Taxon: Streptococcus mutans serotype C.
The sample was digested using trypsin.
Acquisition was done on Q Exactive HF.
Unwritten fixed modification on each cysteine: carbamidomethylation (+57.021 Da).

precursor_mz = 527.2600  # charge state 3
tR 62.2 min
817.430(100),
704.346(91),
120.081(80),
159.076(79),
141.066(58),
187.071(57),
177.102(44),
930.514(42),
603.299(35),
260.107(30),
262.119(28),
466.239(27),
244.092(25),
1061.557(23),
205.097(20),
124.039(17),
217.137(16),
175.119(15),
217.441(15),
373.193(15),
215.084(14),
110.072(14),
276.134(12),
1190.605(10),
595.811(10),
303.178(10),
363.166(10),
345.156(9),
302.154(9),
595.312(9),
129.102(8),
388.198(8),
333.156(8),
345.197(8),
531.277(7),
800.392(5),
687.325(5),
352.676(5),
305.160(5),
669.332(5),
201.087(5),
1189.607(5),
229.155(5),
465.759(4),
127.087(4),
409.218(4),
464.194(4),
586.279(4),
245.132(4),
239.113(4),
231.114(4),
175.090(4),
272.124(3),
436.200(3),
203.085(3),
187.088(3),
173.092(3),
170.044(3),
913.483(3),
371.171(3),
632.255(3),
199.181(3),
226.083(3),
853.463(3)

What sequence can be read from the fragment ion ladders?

The neutral mass calculated from the precursor m/z 527.2600 and charge 3+ is 1578.758 Da.

Reading from the C-terminal end, the y series starts at water plus a proton (19.018):
y1 175.119: +156.101 = R
y2 303.178: +128.059 = Q
y3 466.239: +163.061 = Y
y4 603.299: +137.060 = H
y5 704.346: +101.047 = T
y6 817.430: +113.084 = L/I
y7 930.514: +113.084 = L/I
y8 1061.557: +131.043 = M
y 1189.607: +128.050 = possibly Q, or A + G (order not shown)
End of the y ladder to MH+: 390.16 = a gap, not read here

b series | from N-terminus | start H+ (1.007):
b 187.071: +186.064 = possibly W, or A + D, or E + G (order not shown)
b 244.092: +57.021 = G

Between the cleavages of b 244.092 and y 1189.607, by the precursor mass: 147.07 = F

From these steps alone: [gap 186.064]GF[gap 128.050]MLLTHYQR. Each L may be isoleucine.

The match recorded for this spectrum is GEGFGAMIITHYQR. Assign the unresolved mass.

GE accounts for the 186.064 gap (calc. 186.064).
GA accounts for the 128.050 gap (calc. 128.059).
Whole peptide: calculated 1578.761 Da, measured 1578.758.

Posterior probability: 0.99
Ion assignments: 110.072 [H immonium], 120.081 [F immonium], 159.076 [a2], 175.090 [internal AM-CO], 175.119 [y1], 177.102 [internal GF-CO], 187.071 [b2], 203.085 [internal AM], 205.097 [internal GF], 217.137 [internal MI-CO], 226.083 [b3-H2O], 239.113 [internal TH], 244.092 [b3], 245.132 [internal MI], 260.107 [internal GAM], 262.119 [internal GFG], 276.134 [internal FGA], 302.154 [y4 2+], 303.178 [y2], 333.156 [internal GFGA], 352.676 [y5 2+], 409.218 [y6 2+], 465.759 [y7 2+], 466.239 [y3], 531.277 [y8 2+], 586.279 [y4-NH3], 595.312 [y10 2+], 595.811 [y10 2+ isotope], 603.299 [y4], 632.255 [b7-H2O], 687.325 [y5-NH3], 704.346 [y5], 800.392 [y6-NH3], 817.430 [y6], 913.483 [y7-NH3], 930.514 [y7], 1061.557 [y8], 1189.607 [y10]